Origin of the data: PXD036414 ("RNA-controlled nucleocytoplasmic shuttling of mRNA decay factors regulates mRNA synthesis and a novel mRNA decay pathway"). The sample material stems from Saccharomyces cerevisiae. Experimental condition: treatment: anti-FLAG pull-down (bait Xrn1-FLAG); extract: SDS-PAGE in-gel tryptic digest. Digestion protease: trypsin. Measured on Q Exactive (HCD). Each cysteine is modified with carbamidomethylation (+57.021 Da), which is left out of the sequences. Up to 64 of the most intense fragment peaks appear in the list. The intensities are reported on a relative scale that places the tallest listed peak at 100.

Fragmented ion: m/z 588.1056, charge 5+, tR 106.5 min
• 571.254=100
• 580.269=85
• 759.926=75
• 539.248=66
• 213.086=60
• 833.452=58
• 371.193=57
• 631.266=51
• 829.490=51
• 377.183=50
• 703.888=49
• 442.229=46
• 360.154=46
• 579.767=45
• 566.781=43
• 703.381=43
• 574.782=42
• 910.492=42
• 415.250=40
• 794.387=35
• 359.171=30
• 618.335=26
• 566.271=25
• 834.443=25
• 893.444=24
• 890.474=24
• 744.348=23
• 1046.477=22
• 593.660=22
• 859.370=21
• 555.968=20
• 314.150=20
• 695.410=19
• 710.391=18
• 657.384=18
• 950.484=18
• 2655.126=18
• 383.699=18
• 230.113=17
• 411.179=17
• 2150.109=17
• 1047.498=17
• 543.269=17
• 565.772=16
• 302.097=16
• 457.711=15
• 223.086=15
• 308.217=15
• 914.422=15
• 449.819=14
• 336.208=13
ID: HCIYGLDADLIM[+15.9949]LGLSTHGPHFALLR (confidence 90%)
Modifications: oxidation on M12
Monoisotopic mass: 2935.4837 Da
Mass error: +2.7 ppm
Share of listed intensity explained: 28%
Bonds covered: 9 of 25
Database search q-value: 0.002
Protein: 5'-3' exoribonuclease 1 (XRN1, P22147)
What each peak is:
• 571.254=100 <none>
• 580.269=85 <none>
• 759.926=75 <y14 2+>
• 539.248=66 <none>
• 213.086=60 <none>
• 833.452=58 <y15 2+>
• 371.193=57 <none>
• 631.266=51 <b5>
• 829.490=51 <none>
• 377.183=50 <none>
• 703.888=49 <y13 2+ 13C>
• 442.229=46 <none>
• 360.154=46 <none>
• 579.767=45 <b10 2+>
• 566.781=43 <none>
• 703.381=43 <y13 2+>
• 574.782=42 <none>
• 910.492=42 <none>
• 415.250=40 <none>
• 794.387=35 <none>
• 359.171=30 <none>
• 618.335=26 <y11 2+>
• 566.271=25 <none>
• 834.443=25 <none>
• 893.444=24 <none>
• 890.474=24 <none>
• 744.348=23 <b6>
• 1046.477=22 <none>
• 593.660=22 <y16 3+>
• 859.370=21 <b7>
• 555.968=20 <y15 3+>
• 314.150=20 <none>
• 695.410=19 <none>
• 710.391=18 <none>
• 657.384=18 <none>
• 950.484=18 <none>
• 2655.126=18 <none>
• 383.699=18 <none>
• 230.113=17 <none>
• 411.179=17 <b3>
• 2150.109=17 <none>
• 1047.498=17 <none>
• 543.269=17 <none>
• 565.772=16 <none>
• 302.097=16 <DAD internal>
• 457.711=15 <none>
• 223.086=15 <none>
• 308.217=15 <none>
• 914.422=15 <none>
• 449.819=14 <none>
• 336.208=13 <none>